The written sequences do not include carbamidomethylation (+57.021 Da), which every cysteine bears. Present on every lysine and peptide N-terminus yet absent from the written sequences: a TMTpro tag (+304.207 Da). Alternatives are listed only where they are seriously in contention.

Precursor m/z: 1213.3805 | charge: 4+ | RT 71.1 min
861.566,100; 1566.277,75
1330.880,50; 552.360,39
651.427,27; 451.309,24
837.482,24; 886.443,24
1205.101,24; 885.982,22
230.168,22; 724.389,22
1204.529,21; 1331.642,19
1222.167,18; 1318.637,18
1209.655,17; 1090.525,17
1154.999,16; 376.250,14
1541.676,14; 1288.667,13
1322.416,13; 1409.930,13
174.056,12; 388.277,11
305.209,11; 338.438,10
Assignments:
451.309	y1 +K
552.360	y2 +T
651.427	y3 +V
861.566	y5 +PI
1222.167	y16^2+
376.250	b1 +A
724.389	b4 +NFS
837.482	b5 +L
885.982	b10^2+
1090.525	b13^2+ +YMD
Match: ANFSLPEKCDYMDEVTYGELEKEEAQPIVTK
Chance of being right: 90%
Alternatives: none in contention
Explained intensity: 45%
Bonds covered: 10 of 30

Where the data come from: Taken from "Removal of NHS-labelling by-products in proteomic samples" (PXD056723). Organisms in this study: Homo sapiens and Bos taurus. The study develops a post-labelling treatment to reverse over-labelling of serine, threonine and tyrosine residues by NHS-ester isobaric (TMT) reagents, aiming to improve identification and quantitation. A BSA/casein digest was treated with methanol, ammonium hydroxide, hydroxylamine or methylamine, and TMTpro-labelled Expi293 human cell peptides were quenched with Tris, hydroxylamine or methylamine, then pooled and phospho-enriched to test compatibility with phosphopeptides. Tryptic digests labelled with TMTpro, quenched/treated with Tris, hydroxylamine or methylamine (or methanol, ammonium hydroxide for protein mix, 3 h); channels pooled and phosphopeptides enriched with magnetic Zr IMAC beads; LC-MS/MS on Orbitrap Ascend. Sample conditions: strain: Expi293; material: cell line tryptic peptides; treatment: Tris quench. The digesting enzyme was trypsin. Run on Orbitrap Ascend, fragmented with HCD.